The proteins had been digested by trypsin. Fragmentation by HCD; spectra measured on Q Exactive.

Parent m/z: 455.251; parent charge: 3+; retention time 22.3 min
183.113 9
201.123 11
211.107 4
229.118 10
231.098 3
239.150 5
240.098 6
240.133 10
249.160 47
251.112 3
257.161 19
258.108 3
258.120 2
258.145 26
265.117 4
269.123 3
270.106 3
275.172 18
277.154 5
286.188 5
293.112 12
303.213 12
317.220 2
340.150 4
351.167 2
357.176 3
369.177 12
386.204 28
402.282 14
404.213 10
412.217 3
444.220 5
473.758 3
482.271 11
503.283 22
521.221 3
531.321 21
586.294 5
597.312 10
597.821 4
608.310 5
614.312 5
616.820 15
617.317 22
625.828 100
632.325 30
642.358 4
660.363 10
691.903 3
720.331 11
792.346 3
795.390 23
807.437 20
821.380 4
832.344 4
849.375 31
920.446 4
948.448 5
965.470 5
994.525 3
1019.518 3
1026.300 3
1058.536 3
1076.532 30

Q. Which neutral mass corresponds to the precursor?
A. Computed: 1362.731 Da. Method: (m/z − 1.00728) × 3.

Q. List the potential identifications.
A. LGTERFEEVKR (prob. 99%)

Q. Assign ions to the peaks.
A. y(4)-H2O²⁺ 257.161; y(2)-NH3 286.188; y(2) 303.213; y(3) 402.282; internal GTER 444.220; y(7)-NH3²⁺ 473.758; y(7)²⁺ 482.271; y(4) 531.321; y(9)²⁺ 597.312; y(10)-H2O²⁺ 616.820; y(10)-NH3²⁺ 617.317; y(10)²⁺ 625.828; y(5)-H2O 642.358; y(5) 660.363; y(6) 807.437

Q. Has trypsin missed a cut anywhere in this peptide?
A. 2; cleavage was missed after R5 and K10.